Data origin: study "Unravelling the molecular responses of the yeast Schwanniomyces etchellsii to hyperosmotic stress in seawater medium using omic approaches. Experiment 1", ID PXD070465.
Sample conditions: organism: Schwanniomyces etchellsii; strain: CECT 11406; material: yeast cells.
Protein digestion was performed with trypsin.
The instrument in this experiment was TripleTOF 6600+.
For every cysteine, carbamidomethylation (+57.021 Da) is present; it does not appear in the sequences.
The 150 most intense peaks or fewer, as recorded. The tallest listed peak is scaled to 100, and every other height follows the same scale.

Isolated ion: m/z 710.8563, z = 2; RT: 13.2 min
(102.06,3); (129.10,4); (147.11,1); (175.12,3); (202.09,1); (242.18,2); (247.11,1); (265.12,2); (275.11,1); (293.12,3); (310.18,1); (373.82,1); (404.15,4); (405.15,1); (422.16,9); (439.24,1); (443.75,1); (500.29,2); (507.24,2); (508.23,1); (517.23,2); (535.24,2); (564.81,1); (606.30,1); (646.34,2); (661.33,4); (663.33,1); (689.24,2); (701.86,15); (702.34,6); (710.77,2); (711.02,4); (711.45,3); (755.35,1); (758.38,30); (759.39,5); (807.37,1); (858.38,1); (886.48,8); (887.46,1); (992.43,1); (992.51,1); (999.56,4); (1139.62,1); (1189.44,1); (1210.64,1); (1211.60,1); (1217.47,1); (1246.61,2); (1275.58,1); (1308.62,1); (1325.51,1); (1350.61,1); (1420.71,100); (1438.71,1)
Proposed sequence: EYELKPNIGSDR
Confidence in the match: very strong, 99%
Explained intensity: 44%; Bond coverage: 7 of 11; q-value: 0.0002; Residues the ladder does not order: N7-D11
Fragment assignments: a1 (102.06), y1 (175.12), a2 (265.12), b2-H2O (275.11), b2 (293.12), b3-H2O (404.15), b3-H2O isotope (405.15), b3 (422.16), y8 2+ (443.75), y9 2+ (500.29), b4-H2O (517.23), b4 (535.24), y10 2+ (564.81), y11 2+ (646.34), y6 (661.33), b5 (663.33), precursor-H2O 2+ (701.86), precursor-NH3 2+ (702.34), y7 (758.38), y7 isotope (759.39), y8 (886.48), y9 (999.56), b11 (1246.61)